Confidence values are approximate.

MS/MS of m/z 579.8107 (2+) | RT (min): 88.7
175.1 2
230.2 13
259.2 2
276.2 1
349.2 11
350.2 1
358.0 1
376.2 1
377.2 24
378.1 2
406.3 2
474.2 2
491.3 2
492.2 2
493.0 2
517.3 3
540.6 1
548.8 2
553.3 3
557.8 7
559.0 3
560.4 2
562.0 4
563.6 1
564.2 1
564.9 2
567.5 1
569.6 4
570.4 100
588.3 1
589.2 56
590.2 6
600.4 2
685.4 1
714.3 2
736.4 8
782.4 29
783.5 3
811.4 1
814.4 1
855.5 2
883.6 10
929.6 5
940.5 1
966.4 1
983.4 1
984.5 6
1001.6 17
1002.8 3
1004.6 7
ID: (tmt)-FPDFFTR
Match confidence: confident
Chemical formula: C54[13C]4H80N11[15N]O13 | Monoisotopic mass: 1157.6072 Da | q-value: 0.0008 | Measured neutral mass: 1157.607 Da | Stretches of unproven order: P2-D3
Peak assignments:
175.1 2 y1
230.2 13 none
259.2 2 y2-NH3
276.2 1 y2
349.2 11 a1
350.2 1 none
358.0 1 none
376.2 1 none
377.2 24 b1
378.1 2 b1 isotope
406.3 2 none
474.2 2 none
491.3 2 none
492.2 2 none
493.0 2 none
517.3 3 none
540.6 1 none
548.8 2 none
553.3 3 y4-NH3
557.8 7 none
559.0 3 none
560.4 2 none
562.0 4 none
563.6 1 none
564.2 1 none
564.9 2 none
567.5 1 none
569.6 4 none
570.4 100 y4
588.3 1 none
589.2 56 b3
590.2 6 b3 isotope
600.4 2 none
685.4 1 none
714.3 2 none
736.4 8 b4
782.4 29 y6
783.5 3 y6 isotope
811.4 1 none
814.4 1 none
855.5 2 a5
883.6 10 b5
929.6 5 none
940.5 1 none
966.4 1 none
983.4 1 none
984.5 6 b6
1001.6 17 none
1002.8 3 none
1004.6 7 none

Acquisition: The sample under study is from Homo sapiens. Conditions of this sample: material: bronchoalveolar lavage fluid supernatant; mixed groups: active TB pretreatment and end of treatment in one TMT set; extract: albumin and IgG depleted, C18 StageTip fractionated peptides; fraction: fraction 8. Digested with trypsin. Fragment spectra were generated by CID and measured on Orbitrap Fusion Lumos. Expect fragment mass errors of up to 0.5 m/z.